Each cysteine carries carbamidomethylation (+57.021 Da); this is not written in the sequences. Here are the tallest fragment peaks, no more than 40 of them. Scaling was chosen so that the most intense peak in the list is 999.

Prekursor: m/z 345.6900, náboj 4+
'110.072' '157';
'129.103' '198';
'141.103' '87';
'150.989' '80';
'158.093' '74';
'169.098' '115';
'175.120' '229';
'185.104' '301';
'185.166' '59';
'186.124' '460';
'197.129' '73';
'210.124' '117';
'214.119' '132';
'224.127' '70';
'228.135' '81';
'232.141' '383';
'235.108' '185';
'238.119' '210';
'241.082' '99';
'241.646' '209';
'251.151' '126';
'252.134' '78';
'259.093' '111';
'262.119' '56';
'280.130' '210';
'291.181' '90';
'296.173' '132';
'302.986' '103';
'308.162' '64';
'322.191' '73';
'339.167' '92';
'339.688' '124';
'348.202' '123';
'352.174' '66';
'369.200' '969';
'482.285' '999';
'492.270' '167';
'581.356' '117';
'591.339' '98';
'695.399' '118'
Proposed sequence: NAKEEINVLHGR
Match probability: 99%
Mods: none; Formula: C58H98N20O19; Calculated mass: 1378.7317 Da; Bond coverage: 6 of 11; Organism: Homo sapiens; Measured neutral mass: 1378.731 Da; Order not fixed by the main ion series: N1-I6
Ion assignments: 482.285 [y4] | 369.200 [y3] | 186.124 [int(NV-CO)] | 232.141 [y2] | 185.104 [y3(2+)] | 175.120 [y1] | 241.646 [y4(2+)] | 110.072 [imm H] | 214.119 [int(NV)] | 296.173 [b3-H2O] | 251.151 [int(LH)] | 339.688 [y6-NH3(2+)] | 348.202 [y6(2+)] | 695.399 [y6] | 581.356 [y5] | 259.093 [int(EE)] | 241.082 [int(EE-H2O)] | 291.181 [y5(2+)] | 228.135 [int(IN)] | 158.093 [a2] | 352.174 [y3-NH3]

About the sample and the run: organism=Homo sapiens. Protease for the digest: trypsin. Fragmentation used: HCD.